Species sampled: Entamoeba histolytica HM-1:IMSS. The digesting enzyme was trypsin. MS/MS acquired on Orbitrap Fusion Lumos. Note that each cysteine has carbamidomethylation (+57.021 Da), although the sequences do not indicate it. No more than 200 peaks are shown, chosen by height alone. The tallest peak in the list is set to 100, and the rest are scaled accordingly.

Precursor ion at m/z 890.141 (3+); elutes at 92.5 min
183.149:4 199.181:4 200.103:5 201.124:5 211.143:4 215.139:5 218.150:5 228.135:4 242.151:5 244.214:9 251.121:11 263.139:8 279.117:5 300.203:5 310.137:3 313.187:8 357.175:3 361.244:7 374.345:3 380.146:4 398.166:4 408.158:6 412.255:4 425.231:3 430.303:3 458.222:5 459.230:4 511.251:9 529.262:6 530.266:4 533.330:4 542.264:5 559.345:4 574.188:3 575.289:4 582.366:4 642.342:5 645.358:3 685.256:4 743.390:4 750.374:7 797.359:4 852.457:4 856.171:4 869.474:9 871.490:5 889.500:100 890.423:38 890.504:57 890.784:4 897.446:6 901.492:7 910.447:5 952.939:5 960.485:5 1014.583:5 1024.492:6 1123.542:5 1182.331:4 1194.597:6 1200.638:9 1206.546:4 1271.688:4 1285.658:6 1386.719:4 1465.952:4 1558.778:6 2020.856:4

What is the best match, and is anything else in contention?
QALVGLSAEIQATDAGELNLDEVIAK - 0.98

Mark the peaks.
869.474 b9, 1200.638 y11, 313.187 b3, 901.492 y8, 1558.778 y15, 1014.583 y9, 201.124 y2-NH3, 200.103 b2, 218.150 y2, 1386.719 y13, 559.345 y5, 1271.688 y12, 412.255 b4, 582.366 b6, 357.175 internal ELN, 430.303 y4